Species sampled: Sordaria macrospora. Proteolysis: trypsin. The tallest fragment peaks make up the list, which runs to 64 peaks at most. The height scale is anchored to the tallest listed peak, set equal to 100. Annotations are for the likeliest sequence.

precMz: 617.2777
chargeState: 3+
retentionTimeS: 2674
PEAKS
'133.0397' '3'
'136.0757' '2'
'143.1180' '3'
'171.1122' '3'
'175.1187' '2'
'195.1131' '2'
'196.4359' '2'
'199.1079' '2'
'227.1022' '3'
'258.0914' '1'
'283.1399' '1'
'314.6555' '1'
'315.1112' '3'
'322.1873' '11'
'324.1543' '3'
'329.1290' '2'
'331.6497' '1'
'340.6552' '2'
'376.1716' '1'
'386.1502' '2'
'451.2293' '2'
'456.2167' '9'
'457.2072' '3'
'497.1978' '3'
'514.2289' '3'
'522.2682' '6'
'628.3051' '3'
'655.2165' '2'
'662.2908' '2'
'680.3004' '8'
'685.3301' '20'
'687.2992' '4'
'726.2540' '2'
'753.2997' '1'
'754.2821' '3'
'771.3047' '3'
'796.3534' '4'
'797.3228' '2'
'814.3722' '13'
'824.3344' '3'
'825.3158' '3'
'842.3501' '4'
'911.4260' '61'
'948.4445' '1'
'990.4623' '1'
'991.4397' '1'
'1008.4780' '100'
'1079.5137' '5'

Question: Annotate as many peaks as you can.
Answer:
  1008.4780 y8
  911.4260 y7
  685.3301 y5
  814.3722 y6
  322.1873 y2
  456.2167 y7++
  522.2682 y4
  1079.5137 y9
  842.3501 b9
  687.2992 PPEYAE internal
  227.1022 PE internal
  171.1122 b2
  324.1543 PPE internal
  824.3344 b9-H2O
  825.3158 b9-NH3
  143.1180 a2
  514.2289 b6
  497.1978 b6-NH3
  315.1112 GPC[Carbamidomethyl] internal
  457.2072 b5
  754.2821 b8-NH3
  771.3047 b8
  175.1187 y1
  136.0757 immonium Y
  199.1079 PE-CO internal
  451.2293 y3
  195.1131 PP internal
  329.1290 PC[Carbamidomethyl]A internal
  386.1502 GPC[Carbamidomethyl]A internal
  258.0914 PC[Carbamidomethyl] internal
  753.2997 b8-H2O
  990.4623 y8-H2O

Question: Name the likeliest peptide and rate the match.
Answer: VANGDGPC[Carbamidomethyl]APPEYAEFR
Posterior probability: 99%